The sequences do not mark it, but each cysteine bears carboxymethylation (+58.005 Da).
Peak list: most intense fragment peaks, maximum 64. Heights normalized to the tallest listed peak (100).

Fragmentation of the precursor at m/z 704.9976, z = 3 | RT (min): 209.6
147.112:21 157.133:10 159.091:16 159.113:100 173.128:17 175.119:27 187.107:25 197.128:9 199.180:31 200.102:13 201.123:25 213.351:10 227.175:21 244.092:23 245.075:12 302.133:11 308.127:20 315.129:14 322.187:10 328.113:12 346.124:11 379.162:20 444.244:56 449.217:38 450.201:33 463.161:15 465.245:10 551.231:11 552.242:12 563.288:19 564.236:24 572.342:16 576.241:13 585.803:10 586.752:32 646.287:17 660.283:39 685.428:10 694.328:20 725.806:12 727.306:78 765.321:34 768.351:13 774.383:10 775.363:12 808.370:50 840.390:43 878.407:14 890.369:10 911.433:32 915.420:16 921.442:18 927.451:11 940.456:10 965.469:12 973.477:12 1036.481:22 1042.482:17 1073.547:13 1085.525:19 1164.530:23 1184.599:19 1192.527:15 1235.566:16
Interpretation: SSKPGCFIAGADINMLAACK, probability 99%
Modifications: only the fixed ones
Chemical formula: C89H145N23O30S3
Calculated mass: 2111.9690 Da
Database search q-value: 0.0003
Source protein: Trifunctional enzyme subunit alpha, mitochondrial (HADHA, F7HUX7)
Protein's organism: Callithrix jacchus
Termini: one end was not made by the enzyme
Residues the ladder does not order: S1-F7, G10-A11
What each peak is:
147.112 21 y1+
157.133 10 unknown
159.091 16 unknown
159.113 100 unknown
173.128 17 unknown
175.119 27 unknown
187.107 25 unknown
197.128 9 unknown
199.180 31 unknown
200.102 13 int. AGA
201.123 25 unknown
213.351 10 unknown
227.175 21 unknown
244.092 23 int. GAD
245.075 12 unknown
302.133 11 unknown
308.127 20 y2+
315.129 14 int. AGAD
322.187 10 unknown
328.113 12 unknown
346.124 11 unknown
379.162 20 y3+
444.244 56 unknown
449.217 38 unknown
450.201 33 y4+
463.161 15 int. PGCF
465.245 10 unknown
551.231 11 unknown
552.242 12 unknown
563.288 19 y5+
564.236 24 unknown
572.342 16 unknown
576.241 13 unknown
585.803 10 unknown
586.752 32 unknown
646.287 17 unknown
660.283 39 unknown
685.428 10 unknown
694.328 20 y6+
725.806 12 unknown
727.306 78 unknown
765.321 34 b7+
768.351 13 unknown
774.383 10 unknown
775.363 12 unknown
808.370 50 y7+
840.390 43 unknown
878.407 14 b8+
890.369 10 unknown
911.433 32 unknown
915.420 16 unknown
921.442 18 y8+
927.451 11 unknown
940.456 10 unknown
965.469 12 unknown
973.477 12 unknown
1036.481 22 y9+
1042.482 17 unknown
1073.547 13 unknown
1085.525 19 unknown
1164.530 23 y11+
1184.599 19 unknown
1192.527 15 b12+
1235.566 16 y12+

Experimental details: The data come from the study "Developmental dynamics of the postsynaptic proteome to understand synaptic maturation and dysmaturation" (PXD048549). Species in the dataset: Callithrix jacchus and Mus musculus. The sample: health: normal; time: adult; extract: postsynaptic density fraction. Digestion enzyme: trypsin. Acquisition details: instrument Q Exactive HF-X, fragmentation HCD.